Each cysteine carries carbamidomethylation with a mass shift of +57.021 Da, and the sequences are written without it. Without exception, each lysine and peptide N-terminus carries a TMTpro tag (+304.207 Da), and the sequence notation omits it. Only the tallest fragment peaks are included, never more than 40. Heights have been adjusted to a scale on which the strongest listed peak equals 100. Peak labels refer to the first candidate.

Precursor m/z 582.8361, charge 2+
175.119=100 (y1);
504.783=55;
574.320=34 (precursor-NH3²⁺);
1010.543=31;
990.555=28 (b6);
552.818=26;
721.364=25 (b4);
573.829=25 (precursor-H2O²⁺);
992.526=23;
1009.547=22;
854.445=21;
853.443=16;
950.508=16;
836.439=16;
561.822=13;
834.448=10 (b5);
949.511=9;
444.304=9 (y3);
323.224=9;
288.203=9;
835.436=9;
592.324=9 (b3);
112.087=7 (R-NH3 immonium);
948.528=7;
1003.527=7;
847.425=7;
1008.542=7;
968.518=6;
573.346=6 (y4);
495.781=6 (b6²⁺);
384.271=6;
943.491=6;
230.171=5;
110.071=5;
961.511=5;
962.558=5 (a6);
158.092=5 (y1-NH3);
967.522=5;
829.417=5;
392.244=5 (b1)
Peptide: SAEELRR (90%)
Elemental formula: C42[13C]7H86N14[15N]2O16; Precursor mass error: -0.6 ppm; Observed mass: 1163.658 Da

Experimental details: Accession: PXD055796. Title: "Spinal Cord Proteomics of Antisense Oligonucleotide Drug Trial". This sample is of Homo sapiens origin. Conditions of this sample: run type: fraction series; material: spinal cord tissue; extract: high-pH reversed-phase peptide fraction; fraction: 43. Enzyme used for proteolysis: trypsin. Instrument = Orbitrap Astral; fragmentation = HCD.